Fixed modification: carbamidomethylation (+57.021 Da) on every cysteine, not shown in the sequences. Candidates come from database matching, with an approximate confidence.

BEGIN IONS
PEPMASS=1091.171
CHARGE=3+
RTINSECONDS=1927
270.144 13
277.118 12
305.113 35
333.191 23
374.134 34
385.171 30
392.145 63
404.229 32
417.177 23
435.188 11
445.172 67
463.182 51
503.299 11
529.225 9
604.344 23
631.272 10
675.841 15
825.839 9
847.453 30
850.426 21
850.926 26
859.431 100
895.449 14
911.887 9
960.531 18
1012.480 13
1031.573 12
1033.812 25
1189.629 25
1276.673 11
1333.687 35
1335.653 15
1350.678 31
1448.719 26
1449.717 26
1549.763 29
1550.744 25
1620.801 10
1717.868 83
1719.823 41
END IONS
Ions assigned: 1350.678: y13 | 1033.812: y30^3+ | 675.841: y13^2+ | 1012.480: y9 | 270.144: b3
ID: TAPGAYLSGFGNEFATEAVPGALPEGQNSPQR with a calcium ion in place of two protons (+37.947 Da); the site is not settled [tentative]
Measured neutral mass: 3270.491 Da

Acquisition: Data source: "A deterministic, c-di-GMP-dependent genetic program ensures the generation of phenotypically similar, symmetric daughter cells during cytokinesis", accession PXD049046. Sample organism: Myxococcus xanthus. The study asks how the diguanylate cyclase DmxA is recruited to the cell division site in Myxococcus xanthus and how its cytokinesis-timed c-di-GMP burst yields phenotypically similar daughter cells. Proximity labelling with miniTurbo-tagged baits (DmxA, FtsK) versus an sfGFP-miniTurbo control was used in cephalexin-treated cells to find divisome partners. The sample: material: cells; treatment: biotin 100 µM and cephalexin 35 µg/ml; time: 4 h; medium: 1% CTT liquid medium; extract: streptavidin enrichment of biotinylated proteins, on-bead tryptic digest. The proteins underwent trypsin digestion. Acquisition: HCD on Orbitrap Exploris 480.